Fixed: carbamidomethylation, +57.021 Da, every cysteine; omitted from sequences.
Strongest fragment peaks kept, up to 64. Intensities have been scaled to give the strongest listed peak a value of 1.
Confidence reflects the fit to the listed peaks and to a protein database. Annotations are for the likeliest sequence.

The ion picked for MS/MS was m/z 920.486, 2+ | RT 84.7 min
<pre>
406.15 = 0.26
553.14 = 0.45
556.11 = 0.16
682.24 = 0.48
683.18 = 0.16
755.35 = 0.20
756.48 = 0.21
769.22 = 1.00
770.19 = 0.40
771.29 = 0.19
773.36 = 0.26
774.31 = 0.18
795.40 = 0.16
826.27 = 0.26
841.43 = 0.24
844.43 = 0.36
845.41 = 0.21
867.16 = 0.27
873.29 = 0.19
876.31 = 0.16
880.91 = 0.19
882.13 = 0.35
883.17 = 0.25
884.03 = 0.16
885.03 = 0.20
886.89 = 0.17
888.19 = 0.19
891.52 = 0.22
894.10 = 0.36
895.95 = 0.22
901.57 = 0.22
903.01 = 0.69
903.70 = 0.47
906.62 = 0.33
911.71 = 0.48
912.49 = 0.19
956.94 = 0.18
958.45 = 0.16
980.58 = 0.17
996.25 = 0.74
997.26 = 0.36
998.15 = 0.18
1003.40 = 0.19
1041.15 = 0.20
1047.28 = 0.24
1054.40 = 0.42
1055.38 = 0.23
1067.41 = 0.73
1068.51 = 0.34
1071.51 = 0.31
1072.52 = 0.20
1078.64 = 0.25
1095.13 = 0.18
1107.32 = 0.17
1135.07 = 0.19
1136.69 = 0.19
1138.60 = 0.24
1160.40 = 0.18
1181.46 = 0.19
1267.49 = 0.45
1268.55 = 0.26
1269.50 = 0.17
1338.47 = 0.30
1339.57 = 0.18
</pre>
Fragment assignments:
y7+: 769.22
y9+: 996.25
y10+: 1067.41
y6+: 682.24
prec-H2O++: 911.71
y5+: 553.14
y12+: 1267.49
y7+ isotope: 770.19
y9+ isotope: 997.26
b8+: 844.43
y8+: 882.13
y10+ isotope: 1068.51
b10+: 1071.51
y13+: 1338.47
y12+ isotope: 1268.55
b7+: 773.36
y4+: 406.15
y8+ isotope: 883.17
b8+ isotope: 845.41
b10+ isotope: 1072.52
b7-H2O+: 755.35
y13+ isotope: 1339.57
y6+ isotope: 683.18
b9+: 958.45
b5-NH3+: 556.11
ID: QFLLASLANLSEFSSGR
Est. probability: 0.99
Not ruled out: n/a
Mods: none
Calculated mass: 1838.9527 Da
Share of listed intensity explained: 50%
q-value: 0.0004
Neutral mass: 1838.957 Da

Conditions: Proteolysis: trypsin. For these spectra the fragmentation method was CID. Fragment m/z values are accurate only to about 0.5.